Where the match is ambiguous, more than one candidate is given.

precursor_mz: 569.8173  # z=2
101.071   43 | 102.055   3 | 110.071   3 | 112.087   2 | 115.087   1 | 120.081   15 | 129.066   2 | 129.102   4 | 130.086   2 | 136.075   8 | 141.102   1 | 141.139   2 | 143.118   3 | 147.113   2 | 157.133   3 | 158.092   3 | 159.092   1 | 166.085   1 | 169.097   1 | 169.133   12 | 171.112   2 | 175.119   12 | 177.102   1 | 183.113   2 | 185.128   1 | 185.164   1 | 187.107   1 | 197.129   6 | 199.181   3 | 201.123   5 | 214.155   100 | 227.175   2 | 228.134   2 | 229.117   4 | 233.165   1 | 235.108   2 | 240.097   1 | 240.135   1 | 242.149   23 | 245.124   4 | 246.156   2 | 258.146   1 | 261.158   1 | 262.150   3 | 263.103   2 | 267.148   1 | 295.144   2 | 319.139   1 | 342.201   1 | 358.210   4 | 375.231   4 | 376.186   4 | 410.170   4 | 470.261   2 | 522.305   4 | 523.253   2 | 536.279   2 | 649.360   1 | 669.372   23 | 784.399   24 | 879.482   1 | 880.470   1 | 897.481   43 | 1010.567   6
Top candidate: [Carbamidomethyl]-ALLDFFLSR [85%] or another sequence or form [15%]
Calculated monoisotopic mass: 1137.6182 Da
Precursor error: +1.6 ppm
Share of listed intensity explained: 83%
Bond coverage: 8 of 8
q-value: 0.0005
Observed mass: 1137.620 Da
Annotated peaks: y1 (175.119) | y2 (262.150) | y3 (375.231) | y4 (522.305) | y5 (669.372) | y6 (784.399) | y7 (897.481) | y8 (1010.567) | b1 (129.066) | b2 (242.149) | b4 (470.261) | y1-NH3 (158.092) | y2-NH3 (245.124) | y3-NH3 (358.210) | a1 (101.071) | a2 (214.155) | int. LS-H2O (183.113) | int. LL-CO (199.181) | int. LS (201.123) | int. LL (227.175) | int. LD (229.117) | int. FL-CO (233.165) | int. DF-CO (235.108) | int. FL (261.158) | int. DF (263.103) | int. FF-CO (267.148) | int. FF (295.144) | int. LLD (342.201) | int. LDF (376.186) | int. DFF (410.170) | int. LDFF (523.253) | immonium R-NH3 (112.087) | immonium F (120.081)

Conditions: Proteins were cut into peptides with trypsin. Instrument: Q Exactive HF, HCD.